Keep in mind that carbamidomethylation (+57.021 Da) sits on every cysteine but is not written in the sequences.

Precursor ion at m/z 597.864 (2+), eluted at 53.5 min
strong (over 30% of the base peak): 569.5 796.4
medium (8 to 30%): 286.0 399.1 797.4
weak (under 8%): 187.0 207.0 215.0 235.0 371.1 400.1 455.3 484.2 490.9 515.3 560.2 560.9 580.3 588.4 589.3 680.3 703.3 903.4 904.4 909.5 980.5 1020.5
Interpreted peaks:
y(5) 515.3
y(8) +PAL 796.4
y(10) +AL 980.5
b(2) +DV 215.0
b(3) +A 286.0
b(4) +L 399.1
b(7) +PAL 680.3
b(11) 1020.5
a(2) 187.0
a(4) 371.1
b(4) isotope 400.1
y(8) isotope 797.4
Proposed peptide: DVALPALGAVLR
ID confidence: 90%
Molecular formula: C54H95N15O15 | Monoisotopic mass: 1193.7132 Da | Matched intensity: 45% | Cleavages seen: 5 of 11 | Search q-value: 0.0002 | Order taken from the database: D1-V2, P5-L7, G8-L11

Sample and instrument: Recorded for this sample: run type: standard; material: synthetic tryptic peptide pool. How were the spectra acquired? On Orbitrap Fusion ETD, using CID. The fragment scans are low resolution (about ±0.5 m/z). Sample: chemically synthesised peptides.